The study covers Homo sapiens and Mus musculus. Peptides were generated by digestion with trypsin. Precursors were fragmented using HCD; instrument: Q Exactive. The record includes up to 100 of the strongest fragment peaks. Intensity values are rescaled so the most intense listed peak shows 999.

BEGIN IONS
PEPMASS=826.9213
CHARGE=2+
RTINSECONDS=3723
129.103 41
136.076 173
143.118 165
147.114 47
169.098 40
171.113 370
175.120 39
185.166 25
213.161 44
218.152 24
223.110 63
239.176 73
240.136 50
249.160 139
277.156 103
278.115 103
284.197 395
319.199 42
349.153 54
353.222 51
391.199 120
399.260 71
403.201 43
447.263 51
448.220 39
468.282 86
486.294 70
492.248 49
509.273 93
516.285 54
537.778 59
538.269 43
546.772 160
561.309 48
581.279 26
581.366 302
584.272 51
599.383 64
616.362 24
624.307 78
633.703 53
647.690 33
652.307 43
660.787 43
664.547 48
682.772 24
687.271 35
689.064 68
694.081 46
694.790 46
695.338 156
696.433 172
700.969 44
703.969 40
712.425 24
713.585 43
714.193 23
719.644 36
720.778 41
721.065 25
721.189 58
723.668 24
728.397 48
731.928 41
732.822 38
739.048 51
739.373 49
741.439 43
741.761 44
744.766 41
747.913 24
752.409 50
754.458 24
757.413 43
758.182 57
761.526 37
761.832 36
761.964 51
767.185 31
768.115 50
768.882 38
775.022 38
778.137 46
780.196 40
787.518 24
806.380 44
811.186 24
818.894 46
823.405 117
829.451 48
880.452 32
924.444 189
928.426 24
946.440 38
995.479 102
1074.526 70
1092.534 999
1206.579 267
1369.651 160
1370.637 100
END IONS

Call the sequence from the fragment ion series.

Precursor record: m/z 826.9213 | charge 2+ | neutral mass 1651.828 Da.

Take water plus a proton (19.018) as the start and read the y series from the C-terminus:
y1 147.114: +128.096 = K
y2 218.152: +71.038 = A
y3 319.199: +101.047 = T
y4 509.273: +190.074 = W(+3.99)
y5 624.307: +115.034 = D
y6 695.338: +71.031 = A
y7 823.405: +128.067 = Q
y8 924.444: +101.039 = T
y9 995.479: +71.035 = A
y10 1092.534: +97.055 = P
y11 1206.579: +114.045 = N
y12 1369.651: +163.072 = Y
How far from the last y ion to MH+? 283.18 = unidentified residues

With a proton (1.007) as the starting point, the b ladder from the N-terminus reads:
b2 171.113: +170.106 = tentatively A + V, or G + L/I, order unknown
b3 284.197: +113.084 = L/I
b4 447.263: +163.066 = Y
b5 561.309: +114.046 = N

Reading, N- to C-terminus: [170.106]LYNPATQADW(kyn)TAK (unresolved stretches are given as masses). Leu and Ile weigh the same, so both are written L.

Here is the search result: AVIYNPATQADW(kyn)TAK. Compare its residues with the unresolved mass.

- AV: calculated 170.106, observed 170.106
Total: 1651.821 Da calculated, 1651.828 Da from the precursor.

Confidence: fairly high, 90%
Marked peaks: y10 (1092.534), b3 (284.197), b2 (171.113), y11 (1206.579), y8 (924.444), Y immonium (136.076), a2 (143.118), y12 (1369.651), y10²⁺ (546.772), y6 (695.338), internal-IY-CO (249.160), internal-IYN (391.199), y7 (823.405), internal-YN (278.115), internal-IY (277.156), y9 (995.479), y4 (509.273), y5 (624.307), y10-H2O (1074.526), b4 (447.263), internal-PATQAD (584.272), y4-NH3 (492.248), b5 (561.309), y1 (147.114), internal-VI (213.161), y7-NH3 (806.380), y7-H2O²⁺ (403.201), y3 (319.199), y1-H2O (129.103), internal-PA (169.098), internal-VI-CO (185.166), y2 (218.152)